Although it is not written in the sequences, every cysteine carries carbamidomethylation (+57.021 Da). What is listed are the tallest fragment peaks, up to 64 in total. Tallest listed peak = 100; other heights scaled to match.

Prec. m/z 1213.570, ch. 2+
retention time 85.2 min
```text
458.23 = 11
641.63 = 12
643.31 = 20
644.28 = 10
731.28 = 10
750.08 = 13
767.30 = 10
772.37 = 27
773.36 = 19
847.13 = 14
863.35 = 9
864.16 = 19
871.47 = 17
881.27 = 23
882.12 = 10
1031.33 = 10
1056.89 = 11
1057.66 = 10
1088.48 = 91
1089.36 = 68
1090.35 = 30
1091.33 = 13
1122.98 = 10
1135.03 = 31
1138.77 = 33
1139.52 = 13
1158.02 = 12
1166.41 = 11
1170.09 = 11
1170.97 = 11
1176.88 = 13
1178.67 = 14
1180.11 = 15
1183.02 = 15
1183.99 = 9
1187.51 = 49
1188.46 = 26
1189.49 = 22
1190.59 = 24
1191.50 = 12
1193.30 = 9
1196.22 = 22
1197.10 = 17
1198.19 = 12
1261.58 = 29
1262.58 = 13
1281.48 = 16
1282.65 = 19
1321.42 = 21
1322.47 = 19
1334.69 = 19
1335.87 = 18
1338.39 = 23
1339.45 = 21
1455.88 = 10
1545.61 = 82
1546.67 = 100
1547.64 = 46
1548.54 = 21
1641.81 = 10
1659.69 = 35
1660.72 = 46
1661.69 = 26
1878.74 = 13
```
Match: ANEYASMNPNFVGCVENALGIR - almost certain
Mods: only the fixed ones
Calculated mass: 2425.1155 Da
Matched intensity: 45%
Cleavages seen: 11 of 21
Neutral mass: 2425.125 Da
Order not fixed by the main ion series: A1-E3, Y4-M7, P9-N10, N17-A18, L19-R22
Peak annotations:
458.23	y(4)
643.31	y(6)
772.37	y(7)
871.47	y(8)
1031.33	y(9)
1088.48	y(10)
1187.51	y(11)
1334.69	y(12)
1545.61	y(14)
1659.69	y(15)
1056.89	y(19) 2+
767.30	b(7)
881.27	b(8)
1338.39	b(12)
863.35	b(8)-H2O
864.16	b(8)-NH3
1321.42	b(12)-NH3
644.28	y(6) 13C
882.12	b(8) 13C
1089.36	y(10) 13C
1188.46	y(11) 13C
1322.47	b(12)-NH3 13C
1335.87	y(12) 13C
1339.45	b(12) 13C

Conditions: The protein sample was treated with trypsin for digestion. How were the ions fragmented? By CID. Low-resolution MS/MS; allow 0.5 m/z on fragment masses.